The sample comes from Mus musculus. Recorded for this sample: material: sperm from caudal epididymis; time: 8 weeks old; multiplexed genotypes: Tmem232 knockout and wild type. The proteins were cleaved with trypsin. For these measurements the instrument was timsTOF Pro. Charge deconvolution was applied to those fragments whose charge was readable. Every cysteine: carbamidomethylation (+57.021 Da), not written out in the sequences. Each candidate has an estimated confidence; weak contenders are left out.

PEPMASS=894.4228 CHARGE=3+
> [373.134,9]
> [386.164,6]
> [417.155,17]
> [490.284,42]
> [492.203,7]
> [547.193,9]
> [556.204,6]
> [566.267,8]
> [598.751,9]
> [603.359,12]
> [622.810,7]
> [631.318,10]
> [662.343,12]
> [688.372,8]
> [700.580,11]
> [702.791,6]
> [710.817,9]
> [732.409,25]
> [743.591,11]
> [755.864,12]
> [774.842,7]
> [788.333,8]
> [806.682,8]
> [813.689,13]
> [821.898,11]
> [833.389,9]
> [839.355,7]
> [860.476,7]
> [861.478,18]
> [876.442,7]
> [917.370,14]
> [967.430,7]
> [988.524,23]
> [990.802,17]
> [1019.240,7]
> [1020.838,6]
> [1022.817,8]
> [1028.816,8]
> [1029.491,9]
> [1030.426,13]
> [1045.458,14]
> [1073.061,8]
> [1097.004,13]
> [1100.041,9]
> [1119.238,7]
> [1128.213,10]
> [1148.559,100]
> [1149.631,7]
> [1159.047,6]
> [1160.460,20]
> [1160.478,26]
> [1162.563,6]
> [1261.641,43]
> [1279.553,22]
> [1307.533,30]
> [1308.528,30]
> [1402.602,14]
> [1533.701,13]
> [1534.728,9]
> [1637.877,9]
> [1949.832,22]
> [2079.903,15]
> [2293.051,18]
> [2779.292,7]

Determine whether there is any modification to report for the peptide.
No, there is none to report.

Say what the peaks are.
490.28: y4; 603.36: y5 +L; 732.41: y6 +E; 860.48: y7 +Q; 988.52: y8 +Q; 1148.56: y9 +C; 1261.64: y10 +L; 631.32: y10²⁺; 547.19: b4; 788.33: b6 +QL; 917.37: b7 +E; 1045.46: b8 +Q; 1160.46: b9 +D; 1307.53: b10 +F; 710.82: b11²⁺ +L; 1533.70: b12 +L; 1949.83: b15 +CQQ; 2293.05: b18 +ELT; 566.27: y9-NH3²⁺; 622.81: y10-NH3²⁺; 386.16: b6-NH3²⁺; 1402.60: b11-H2O; 373.13: EQD internal; 417.16: CQQ internal; 1308.53: b10 isotope

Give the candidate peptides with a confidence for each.
  HMYDQLEQDFLLCQQELTELK [99%]

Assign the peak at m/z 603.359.
m/z 603.359 is labelled y5, which refers to the last 5 residues (LTELK), charge 1+.

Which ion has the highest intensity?
The ion y9 accounts for m/z 1148.559: the last 9 residues (CQQELTELK), charge 1+.

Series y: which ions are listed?
y4, y5, y6, y7, y8, y9 and y10.